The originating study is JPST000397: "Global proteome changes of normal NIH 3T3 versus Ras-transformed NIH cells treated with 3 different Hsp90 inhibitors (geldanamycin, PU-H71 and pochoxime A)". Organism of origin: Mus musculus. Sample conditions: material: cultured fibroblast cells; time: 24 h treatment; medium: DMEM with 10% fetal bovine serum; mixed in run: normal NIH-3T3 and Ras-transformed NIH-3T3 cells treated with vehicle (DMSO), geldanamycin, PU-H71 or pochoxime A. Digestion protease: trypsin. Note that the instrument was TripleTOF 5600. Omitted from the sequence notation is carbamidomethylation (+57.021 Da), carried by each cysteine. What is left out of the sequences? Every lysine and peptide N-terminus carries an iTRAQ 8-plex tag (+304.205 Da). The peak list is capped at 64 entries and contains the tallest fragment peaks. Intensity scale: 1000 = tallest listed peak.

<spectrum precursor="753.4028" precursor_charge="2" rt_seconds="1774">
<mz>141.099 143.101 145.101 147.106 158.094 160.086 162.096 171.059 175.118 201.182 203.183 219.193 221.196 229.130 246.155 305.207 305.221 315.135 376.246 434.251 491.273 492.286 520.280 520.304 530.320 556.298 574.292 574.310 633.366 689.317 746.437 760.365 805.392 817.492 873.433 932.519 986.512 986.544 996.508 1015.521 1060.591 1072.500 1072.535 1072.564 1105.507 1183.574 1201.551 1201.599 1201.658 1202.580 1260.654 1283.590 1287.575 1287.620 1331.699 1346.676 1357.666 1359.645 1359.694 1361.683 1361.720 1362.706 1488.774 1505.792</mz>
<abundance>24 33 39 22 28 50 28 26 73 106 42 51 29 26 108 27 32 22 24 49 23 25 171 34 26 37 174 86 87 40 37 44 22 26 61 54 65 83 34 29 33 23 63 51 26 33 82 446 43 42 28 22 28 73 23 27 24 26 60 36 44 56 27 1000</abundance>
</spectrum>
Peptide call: EGPLCDELIR
Assignment confidence: 0.90
Modifications: only the fixed ones
Monoisotopic mass: 1504.7862 Da
Mass error: +3.2 ppm
Matched intensity: 32%
Cleavages seen: 6 of 9
Precursor neutral mass: 1504.791 Da
Marked peaks:
158.094	y1-NH3+
175.118	y1+
434.251	b1+
491.273	b2+
530.320	y4+
805.392	y6+
1015.521	y8+
1072.535	y9+
1105.507	b7+
1331.699	b9+
1505.792	prec+